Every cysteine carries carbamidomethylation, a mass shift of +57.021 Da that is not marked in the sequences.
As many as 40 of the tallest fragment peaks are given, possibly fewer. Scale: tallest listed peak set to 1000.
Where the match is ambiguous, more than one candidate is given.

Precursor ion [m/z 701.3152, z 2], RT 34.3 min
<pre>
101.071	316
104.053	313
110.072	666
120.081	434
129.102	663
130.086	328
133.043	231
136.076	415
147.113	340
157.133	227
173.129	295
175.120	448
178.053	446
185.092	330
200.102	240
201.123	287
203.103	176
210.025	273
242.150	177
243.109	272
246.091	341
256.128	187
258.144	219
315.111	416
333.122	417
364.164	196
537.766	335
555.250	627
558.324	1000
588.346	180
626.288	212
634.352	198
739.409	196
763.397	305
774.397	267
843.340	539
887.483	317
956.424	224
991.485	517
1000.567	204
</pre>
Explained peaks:
101.071,immonium Q
104.053,immonium M
110.072,immonium H
133.043,immonium C(cam)
243.109,y2
246.091,b2
256.128,internal APS
315.111,b3-H2O
333.122,b3
555.250,y5
626.288,y6
843.340,y8
956.424,y9
Best hit: MNSLLGCAPSQHS (confidence 99%)
Theoretical neutral mass: 1400.6177 Da; Precursor mass error: -1.3 ppm; Share of listed intensity explained: 35%; Residues the ladder does not order: M1-N2, G6-C7, P9-Q11, H12-S13
Probably mixed in: TTAQLLTDPSVQK/2 at m/z 701.38, with y1 147.113, b2 203.103, y5 558.324, y7 774.397, y8 887.483, y9 1000.567

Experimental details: Species sampled: Ovis aries. Experimental condition: strain: hair sheep. Protease: trypsin. Acquired on Q Exactive Plus.